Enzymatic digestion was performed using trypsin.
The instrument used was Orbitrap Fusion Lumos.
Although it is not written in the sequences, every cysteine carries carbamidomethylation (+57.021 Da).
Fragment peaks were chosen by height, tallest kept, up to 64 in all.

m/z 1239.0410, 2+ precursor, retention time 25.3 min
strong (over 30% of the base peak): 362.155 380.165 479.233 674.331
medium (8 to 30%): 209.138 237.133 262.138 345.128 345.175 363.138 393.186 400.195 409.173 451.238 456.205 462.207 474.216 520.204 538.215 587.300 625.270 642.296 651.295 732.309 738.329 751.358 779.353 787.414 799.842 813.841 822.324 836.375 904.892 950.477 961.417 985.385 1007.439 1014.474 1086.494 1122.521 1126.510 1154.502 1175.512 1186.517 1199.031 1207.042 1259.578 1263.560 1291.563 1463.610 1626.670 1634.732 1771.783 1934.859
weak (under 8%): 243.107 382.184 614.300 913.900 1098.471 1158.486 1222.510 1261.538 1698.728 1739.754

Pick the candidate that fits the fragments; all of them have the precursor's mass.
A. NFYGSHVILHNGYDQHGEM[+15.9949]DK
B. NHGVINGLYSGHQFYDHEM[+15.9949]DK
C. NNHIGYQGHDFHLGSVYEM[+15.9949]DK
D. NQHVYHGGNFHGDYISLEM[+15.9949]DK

D fits best. Matched fragment ions of the b and y series: 5 for A, 3 for B, 4 for C and 23 for D.

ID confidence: 0.99
Identified fragments:
m/z 209.138: internal-HV-CO
m/z 237.133: internal-HV
m/z 243.107: b2
m/z 262.138: y2
m/z 345.175: y3-CH4SO
m/z 362.155: b3-H2O
m/z 363.138: b3-NH3
m/z 380.165: b3
m/z 400.195: internal-HVY
m/z 409.173: y3
m/z 451.238: a4
m/z 462.207: b4-NH3
m/z 474.216: y4-CH4SO
m/z 479.233: b4
m/z 520.204: y4-H2O
m/z 538.215: y4
m/z 587.300: y5-CH4SO
m/z 614.300: a5
m/z 625.270: b5-NH3
m/z 642.296: b5
m/z 651.295: y5
m/z 674.331: y6-CH4SO
m/z 732.309: b13^2+
m/z 738.329: y6
m/z 751.358: a6
m/z 779.353: b6
m/z 787.414: y7-CH4SO
m/z 813.841: b14^2+
m/z 836.375: b7
m/z 904.892: b16-H2O^2+
m/z 913.900: b16^2+
m/z 950.477: y8-CH4SO
m/z 1007.439: b9
m/z 1014.474: y8
m/z 1122.521: y10-CH4SO
m/z 1126.510: a10
m/z 1154.502: b10
m/z 1186.517: y10
m/z 1207.042: parent-CH4SO^2+
m/z 1259.578: y11-CH4SO
m/z 1263.560: a11
m/z 1291.563: b11
m/z 1463.610: b13
m/z 1626.670: b14
m/z 1634.732: y15-CH4SO
m/z 1698.728: y15
m/z 1739.754: b15
m/z 1771.783: y16-CH4SO
m/z 1934.859: y17-CH4SO